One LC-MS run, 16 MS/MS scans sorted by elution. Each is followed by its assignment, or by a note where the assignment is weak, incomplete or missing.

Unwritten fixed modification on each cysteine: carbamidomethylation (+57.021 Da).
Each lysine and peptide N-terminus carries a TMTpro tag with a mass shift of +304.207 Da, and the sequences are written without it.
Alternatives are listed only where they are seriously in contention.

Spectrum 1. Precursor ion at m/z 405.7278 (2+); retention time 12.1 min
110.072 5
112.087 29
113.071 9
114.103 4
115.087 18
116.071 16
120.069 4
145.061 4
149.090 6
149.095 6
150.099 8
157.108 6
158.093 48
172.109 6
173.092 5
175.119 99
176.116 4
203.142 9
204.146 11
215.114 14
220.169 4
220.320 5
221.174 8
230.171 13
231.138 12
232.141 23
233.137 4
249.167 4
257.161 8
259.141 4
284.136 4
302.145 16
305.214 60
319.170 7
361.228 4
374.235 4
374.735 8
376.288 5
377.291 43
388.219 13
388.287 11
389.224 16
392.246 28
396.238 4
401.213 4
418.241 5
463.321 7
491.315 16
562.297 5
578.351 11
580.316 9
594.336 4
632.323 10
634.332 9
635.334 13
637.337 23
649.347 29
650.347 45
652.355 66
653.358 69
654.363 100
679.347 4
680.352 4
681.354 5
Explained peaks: no assignments
Match: unidentified

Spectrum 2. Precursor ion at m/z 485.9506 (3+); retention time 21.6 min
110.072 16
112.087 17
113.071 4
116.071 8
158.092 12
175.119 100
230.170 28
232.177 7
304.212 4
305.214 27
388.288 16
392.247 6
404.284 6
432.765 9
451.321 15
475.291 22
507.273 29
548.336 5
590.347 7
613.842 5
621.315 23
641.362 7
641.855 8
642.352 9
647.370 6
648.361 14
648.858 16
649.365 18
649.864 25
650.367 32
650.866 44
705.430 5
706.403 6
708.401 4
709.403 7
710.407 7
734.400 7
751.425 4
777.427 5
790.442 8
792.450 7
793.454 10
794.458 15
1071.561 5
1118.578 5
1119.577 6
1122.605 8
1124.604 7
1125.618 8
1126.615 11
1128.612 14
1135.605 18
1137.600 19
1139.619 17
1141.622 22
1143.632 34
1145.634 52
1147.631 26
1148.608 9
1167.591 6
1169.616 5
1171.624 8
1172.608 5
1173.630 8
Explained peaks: 175.119 y1 +R, 475.291 y5++, 392.247 b1 +S, 507.273 b2 +D, 621.315 b3 +N, 734.400 b4 +I, 641.362 b6++ +KD, 158.092 y1-NH3, 706.403 a4, 112.087 imm. R-NH3, 305.214 cleaved tag
Match: SDNIKDR [medium]

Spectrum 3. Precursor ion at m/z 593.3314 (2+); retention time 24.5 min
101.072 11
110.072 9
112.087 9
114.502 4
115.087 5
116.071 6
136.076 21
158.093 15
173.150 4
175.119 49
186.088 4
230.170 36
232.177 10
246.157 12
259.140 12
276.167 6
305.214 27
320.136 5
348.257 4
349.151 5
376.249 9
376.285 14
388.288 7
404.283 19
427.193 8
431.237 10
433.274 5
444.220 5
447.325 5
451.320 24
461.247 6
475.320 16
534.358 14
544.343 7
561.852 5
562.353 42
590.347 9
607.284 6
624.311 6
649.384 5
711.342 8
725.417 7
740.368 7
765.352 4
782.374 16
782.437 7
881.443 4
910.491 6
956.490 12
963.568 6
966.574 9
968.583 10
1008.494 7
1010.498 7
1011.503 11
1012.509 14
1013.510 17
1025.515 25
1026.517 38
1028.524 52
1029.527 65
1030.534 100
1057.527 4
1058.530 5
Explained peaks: 175.119 y1 +R, 276.167 y2 +T, 461.247 y4 +GQ, 624.311 y5 +Y, 711.342 y6 +S, 782.374 y7 +A, 404.283 b1 +V, 475.320 b2 +A, 562.353 b3 +S, 725.417 b4 +Y, 782.437 b5 +G, 910.491 b6 +Q, 158.093 y1-NH3, 259.140 y2-NH3, 444.220 y4-NH3, 607.284 y5-NH3, 765.352 y7-NH3, 544.343 b3-H2O, 376.285 a1, 447.325 a2, 534.358 a3, 349.151 internal YGQ, 101.072 imm. Q, 112.087 imm. R-NH3, 136.076 imm. Y, 305.214 cleaved tag
Match: VASYGQTR [fairly high]
Explained intensity: 37%

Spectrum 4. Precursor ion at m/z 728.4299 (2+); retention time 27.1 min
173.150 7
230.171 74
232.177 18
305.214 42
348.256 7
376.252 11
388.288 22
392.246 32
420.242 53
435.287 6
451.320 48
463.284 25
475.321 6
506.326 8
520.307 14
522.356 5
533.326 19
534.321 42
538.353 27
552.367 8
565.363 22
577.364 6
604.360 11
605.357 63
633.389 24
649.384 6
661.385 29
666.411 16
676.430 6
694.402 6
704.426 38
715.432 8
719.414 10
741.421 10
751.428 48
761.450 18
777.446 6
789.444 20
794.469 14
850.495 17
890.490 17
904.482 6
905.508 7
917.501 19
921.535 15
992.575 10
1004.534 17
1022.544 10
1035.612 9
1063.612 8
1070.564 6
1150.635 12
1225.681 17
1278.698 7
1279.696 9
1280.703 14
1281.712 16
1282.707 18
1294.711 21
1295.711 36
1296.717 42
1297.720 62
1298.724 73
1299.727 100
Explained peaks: 451.320 y1 +K, 538.353 y2 +S, 666.411 y3 +Q, 794.469 y4 +Q, 1035.612 y6 +LQ, 420.242 b1 +D, 533.326 b2 +L, 661.385 b3 +Q, 789.444 b4 +Q, 917.501 b5 +Q, 1004.534 b6 +S, 649.384 y3-NH3, 777.446 y4-NH3, 905.508 y5-NH3, 392.246 a1, 633.389 a3, 761.450 a4, 719.414 precursor-NH3++, 305.214 cleaved tag
Match: DLQQQSK via the M+1 peak [fairly high]
Explained intensity: 30%

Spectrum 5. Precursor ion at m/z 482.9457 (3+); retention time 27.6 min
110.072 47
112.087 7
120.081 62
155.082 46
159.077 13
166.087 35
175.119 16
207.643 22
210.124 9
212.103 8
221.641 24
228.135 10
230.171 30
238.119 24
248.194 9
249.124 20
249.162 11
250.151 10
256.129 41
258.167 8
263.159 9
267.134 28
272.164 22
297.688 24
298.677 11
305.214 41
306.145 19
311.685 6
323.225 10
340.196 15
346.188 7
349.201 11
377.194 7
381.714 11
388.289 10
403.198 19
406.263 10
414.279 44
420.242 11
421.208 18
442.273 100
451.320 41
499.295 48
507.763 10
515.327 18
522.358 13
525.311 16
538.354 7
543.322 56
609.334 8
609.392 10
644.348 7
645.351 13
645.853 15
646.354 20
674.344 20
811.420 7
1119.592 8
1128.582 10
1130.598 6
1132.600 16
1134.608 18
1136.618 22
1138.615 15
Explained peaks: 451.320 y1 +K, 522.358 y2 +A, 609.392 y3 +S, 420.242 b1 +D, 346.188 b3++ +RD, 674.344 b3-NH3, 112.087 imm. R-NH3, 120.081 imm. F, 305.214 cleaved tag
Match: DRDFSAK [medium]

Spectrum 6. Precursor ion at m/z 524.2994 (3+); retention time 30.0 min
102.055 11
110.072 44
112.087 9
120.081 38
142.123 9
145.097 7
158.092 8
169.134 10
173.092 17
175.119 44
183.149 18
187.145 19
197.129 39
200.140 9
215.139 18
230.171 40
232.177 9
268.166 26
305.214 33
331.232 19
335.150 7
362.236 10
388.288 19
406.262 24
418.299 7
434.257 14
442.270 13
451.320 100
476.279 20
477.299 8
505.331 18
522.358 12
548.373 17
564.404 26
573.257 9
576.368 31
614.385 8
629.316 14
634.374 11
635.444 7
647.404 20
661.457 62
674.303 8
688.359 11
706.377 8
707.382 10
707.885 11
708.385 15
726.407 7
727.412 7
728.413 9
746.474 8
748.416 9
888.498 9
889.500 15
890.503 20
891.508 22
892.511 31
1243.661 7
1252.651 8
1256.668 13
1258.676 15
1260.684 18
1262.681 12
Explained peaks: 175.119 y1 +R, 442.270 y4++ +EFK, 362.236 b1 +G, 476.279 b2 +N, 688.359 b4 +PD, 158.092 y1-NH3, 102.055 imm. E, 112.087 imm. R-NH3, 120.081 imm. F, 305.214 cleaved tag
Match: GNPDEFKR [low]

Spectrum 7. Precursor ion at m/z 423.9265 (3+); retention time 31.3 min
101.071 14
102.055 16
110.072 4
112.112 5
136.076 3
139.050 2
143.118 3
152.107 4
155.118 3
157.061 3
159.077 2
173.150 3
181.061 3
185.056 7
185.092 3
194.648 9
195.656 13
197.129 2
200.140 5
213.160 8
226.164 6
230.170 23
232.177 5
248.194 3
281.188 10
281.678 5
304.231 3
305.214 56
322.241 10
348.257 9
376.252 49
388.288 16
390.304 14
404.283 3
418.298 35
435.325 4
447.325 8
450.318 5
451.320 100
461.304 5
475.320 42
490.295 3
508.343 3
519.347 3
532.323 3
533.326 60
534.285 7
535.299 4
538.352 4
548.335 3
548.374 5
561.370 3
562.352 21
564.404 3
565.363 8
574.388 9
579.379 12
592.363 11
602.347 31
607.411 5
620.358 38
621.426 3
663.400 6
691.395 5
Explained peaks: 451.320 y1 +K, 226.164 y1++, 579.379 y3 +GA, 376.252 b1 +A, 475.320 b2 +V, 562.352 b3 +S, 691.395 b4 +E, 561.370 y3-H2O, 281.678 y3-NH3++, 348.257 a1, 447.325 a2, 663.400 a4, 102.055 imm. E, 305.214 cleaved tag
Match: AVSEGAK [low]

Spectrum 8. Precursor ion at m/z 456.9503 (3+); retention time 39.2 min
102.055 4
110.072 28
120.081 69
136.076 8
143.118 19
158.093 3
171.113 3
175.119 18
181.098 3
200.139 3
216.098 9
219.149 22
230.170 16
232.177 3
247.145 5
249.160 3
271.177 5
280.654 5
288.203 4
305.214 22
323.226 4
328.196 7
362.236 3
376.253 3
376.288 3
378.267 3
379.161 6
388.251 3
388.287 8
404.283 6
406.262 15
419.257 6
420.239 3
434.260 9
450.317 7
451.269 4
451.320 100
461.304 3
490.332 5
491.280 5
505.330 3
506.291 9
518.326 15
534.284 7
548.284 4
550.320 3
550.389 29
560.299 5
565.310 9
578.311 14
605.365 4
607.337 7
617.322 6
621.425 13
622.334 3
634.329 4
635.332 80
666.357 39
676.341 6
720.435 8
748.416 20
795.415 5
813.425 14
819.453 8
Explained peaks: 451.320 y1 +K, 550.389 y2 +V, 621.425 y3 +A, 434.260 b1 +E, 491.280 b2 +G, 578.311 b3 +S, 635.332 b4 +G, 748.416 b5 +I, 819.453 b6 +A, 560.299 b3-H2O, 617.322 b4-H2O, 406.262 a1, 550.320 a3, 607.337 a4, 451.269 precursor-NH3+++, 143.118 internal GI-CO, 171.113 internal GI, 102.055 imm. E, 305.214 cleaved tag
Match: EGSGIAVK [high]
Explained intensity: 48%

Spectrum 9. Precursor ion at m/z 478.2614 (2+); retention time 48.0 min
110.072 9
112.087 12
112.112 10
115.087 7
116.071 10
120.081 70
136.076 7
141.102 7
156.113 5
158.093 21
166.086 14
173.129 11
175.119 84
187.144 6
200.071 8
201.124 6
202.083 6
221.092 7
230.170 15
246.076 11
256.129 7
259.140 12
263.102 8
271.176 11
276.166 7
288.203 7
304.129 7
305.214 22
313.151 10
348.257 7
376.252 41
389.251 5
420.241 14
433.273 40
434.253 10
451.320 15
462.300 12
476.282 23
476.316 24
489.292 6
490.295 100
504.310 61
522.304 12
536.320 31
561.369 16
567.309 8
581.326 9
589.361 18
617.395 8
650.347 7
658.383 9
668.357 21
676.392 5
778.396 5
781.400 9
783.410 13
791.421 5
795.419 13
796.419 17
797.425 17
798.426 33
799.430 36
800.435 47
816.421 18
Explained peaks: no assignments
Match: not identified

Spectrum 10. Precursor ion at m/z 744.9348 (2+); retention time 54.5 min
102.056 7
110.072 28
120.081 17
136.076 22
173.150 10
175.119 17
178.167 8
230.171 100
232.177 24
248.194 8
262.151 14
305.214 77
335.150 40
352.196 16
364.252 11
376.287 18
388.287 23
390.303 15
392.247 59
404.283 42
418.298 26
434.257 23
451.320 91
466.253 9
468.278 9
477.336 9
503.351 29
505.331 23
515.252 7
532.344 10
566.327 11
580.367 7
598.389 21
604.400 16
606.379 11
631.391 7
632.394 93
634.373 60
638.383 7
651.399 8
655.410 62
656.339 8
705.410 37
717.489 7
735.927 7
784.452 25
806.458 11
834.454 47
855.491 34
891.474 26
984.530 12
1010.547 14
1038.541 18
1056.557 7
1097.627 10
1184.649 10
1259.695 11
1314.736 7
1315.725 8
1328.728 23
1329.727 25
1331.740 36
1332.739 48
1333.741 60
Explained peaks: 451.320 y1 +K, 598.389 y2 +F, 655.410 y3 +G, 784.452 y4 +E, 855.491 y5 +A, 392.247 b1 +S, 634.373 b3 +EI, 705.410 b4 +A, 834.454 b5 +E, 891.474 b6 +G, 1038.541 b7 +F, 638.383 y3-NH3, 364.252 a1, 606.379 a3, 806.458 a5, 1010.547 a7, 735.927 precursor-H2O++, 102.056 imm. E, 120.081 imm. F, 305.214 cleaved tag
Match: SEIAEGFK [low] or SIEEAGFK [very low]

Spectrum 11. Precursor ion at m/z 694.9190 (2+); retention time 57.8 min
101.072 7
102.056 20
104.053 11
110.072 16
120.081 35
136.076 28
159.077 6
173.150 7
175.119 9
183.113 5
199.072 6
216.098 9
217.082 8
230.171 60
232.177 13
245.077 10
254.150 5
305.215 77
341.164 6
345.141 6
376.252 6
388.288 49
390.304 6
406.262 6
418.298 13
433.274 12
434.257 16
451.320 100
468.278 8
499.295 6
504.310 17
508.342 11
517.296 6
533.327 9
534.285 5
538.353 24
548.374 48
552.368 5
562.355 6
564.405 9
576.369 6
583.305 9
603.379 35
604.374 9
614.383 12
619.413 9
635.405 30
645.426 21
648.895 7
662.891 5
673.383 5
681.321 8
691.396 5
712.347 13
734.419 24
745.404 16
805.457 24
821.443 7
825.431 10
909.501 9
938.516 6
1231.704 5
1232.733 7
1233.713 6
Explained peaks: no assignments
Match: none found

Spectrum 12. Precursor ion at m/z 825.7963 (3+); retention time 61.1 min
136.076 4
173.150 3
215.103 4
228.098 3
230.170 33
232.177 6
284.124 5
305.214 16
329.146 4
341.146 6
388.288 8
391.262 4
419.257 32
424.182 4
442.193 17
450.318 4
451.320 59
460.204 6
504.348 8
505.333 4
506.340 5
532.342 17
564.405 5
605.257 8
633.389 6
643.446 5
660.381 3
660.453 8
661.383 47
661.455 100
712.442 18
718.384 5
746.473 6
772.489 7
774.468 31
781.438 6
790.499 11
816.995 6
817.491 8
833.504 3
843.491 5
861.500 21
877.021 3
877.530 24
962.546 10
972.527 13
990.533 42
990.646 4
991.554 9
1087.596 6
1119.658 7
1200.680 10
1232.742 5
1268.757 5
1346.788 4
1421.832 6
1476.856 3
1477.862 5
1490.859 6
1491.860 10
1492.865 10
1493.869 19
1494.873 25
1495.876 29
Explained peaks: no assignments
Match: no confident match
A peptide near this m/z would explain some peaks: NLELSEPIK, charge 2, m/z 826.00; its peaks: 451.320 y1, 532.342 b2, 564.405 y2, 661.383 b3, 661.455 y3, 774.468 b4, 790.499 y4, 861.500 b5, 877.530 y5, 1087.596 b7, 1119.658 y7, 1200.680 b8, 1232.742 y8

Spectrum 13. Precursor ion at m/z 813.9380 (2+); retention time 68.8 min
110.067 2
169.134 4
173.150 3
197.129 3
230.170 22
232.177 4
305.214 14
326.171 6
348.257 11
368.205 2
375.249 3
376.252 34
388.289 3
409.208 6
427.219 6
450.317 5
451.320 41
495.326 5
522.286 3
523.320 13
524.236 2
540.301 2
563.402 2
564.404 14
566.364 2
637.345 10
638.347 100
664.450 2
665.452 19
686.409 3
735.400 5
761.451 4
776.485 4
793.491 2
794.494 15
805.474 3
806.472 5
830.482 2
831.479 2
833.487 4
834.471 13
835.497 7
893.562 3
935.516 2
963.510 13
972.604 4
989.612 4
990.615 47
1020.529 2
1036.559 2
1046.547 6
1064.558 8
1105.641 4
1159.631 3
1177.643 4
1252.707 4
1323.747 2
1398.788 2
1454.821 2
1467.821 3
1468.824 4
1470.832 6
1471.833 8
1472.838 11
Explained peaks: no assignments
Match: no peptide assigned
A peptide near this m/z would explain some peaks: AFDPVETIK, charge 2, m/z 814.48; its peaks: 451.320 y1, 523.320 b2, 564.404 y2, 638.347 b3, 665.452 y3, 735.400 b4, 794.494 y4, 834.471 b5, 893.562 y5, 963.510 b6, 990.615 y6, 1064.558 b7, 1105.641 y7, 1177.643 b8, 1252.707 y8

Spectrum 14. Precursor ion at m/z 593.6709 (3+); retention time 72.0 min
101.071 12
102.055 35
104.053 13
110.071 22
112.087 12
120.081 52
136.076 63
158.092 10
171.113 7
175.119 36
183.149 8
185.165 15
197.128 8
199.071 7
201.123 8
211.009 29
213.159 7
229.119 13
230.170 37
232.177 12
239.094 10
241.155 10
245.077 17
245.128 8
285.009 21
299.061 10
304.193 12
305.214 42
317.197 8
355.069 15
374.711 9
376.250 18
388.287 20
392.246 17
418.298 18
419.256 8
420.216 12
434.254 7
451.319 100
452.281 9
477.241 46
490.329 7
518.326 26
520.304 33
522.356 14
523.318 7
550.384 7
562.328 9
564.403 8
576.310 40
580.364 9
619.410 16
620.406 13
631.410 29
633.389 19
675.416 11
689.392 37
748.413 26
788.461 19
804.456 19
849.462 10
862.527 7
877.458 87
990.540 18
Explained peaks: no assignments
Match: no peptide assigned

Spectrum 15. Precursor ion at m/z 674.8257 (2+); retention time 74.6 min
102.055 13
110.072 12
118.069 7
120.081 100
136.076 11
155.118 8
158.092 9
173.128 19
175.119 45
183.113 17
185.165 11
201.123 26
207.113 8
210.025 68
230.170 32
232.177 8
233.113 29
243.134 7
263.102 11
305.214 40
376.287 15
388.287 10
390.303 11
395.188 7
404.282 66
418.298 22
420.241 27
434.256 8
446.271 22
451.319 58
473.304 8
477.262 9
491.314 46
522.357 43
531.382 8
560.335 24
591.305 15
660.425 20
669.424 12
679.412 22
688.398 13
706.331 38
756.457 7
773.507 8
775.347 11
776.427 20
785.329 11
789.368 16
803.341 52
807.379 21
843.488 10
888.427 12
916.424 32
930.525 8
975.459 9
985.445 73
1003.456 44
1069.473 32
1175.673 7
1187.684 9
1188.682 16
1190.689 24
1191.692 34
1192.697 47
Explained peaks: no assignments
Match: unknown
A peptide near this m/z would explain some peaks: LLEIEATVR, charge 2, m/z 674.41; its peaks: 175.119 y1, 446.271 y4, 531.382 b2, 660.425 b3, 688.398 y6, 773.507 b4, 930.525 y8

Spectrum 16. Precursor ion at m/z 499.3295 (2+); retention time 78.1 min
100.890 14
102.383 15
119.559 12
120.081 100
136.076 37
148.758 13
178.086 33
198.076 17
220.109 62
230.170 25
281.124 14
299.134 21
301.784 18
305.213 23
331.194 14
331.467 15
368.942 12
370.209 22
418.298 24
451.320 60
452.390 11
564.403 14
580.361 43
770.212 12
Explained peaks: no assignments
Match: unassigned

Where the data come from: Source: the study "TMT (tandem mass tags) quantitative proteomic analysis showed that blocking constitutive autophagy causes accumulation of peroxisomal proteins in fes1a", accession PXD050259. This one is from Arabidopsis thaliana. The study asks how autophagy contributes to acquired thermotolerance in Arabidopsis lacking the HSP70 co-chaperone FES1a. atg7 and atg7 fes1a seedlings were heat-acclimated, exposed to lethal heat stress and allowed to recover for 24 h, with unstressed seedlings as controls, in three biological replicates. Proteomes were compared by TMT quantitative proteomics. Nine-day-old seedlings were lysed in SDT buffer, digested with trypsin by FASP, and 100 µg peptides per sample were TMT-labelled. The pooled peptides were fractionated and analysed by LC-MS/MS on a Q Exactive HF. Sample details: material: seedlings; medium: MS solid medium. The protease used was trypsin. The peptide ions were fragmented by HCD; the mass spectrometer was Q Exactive HF.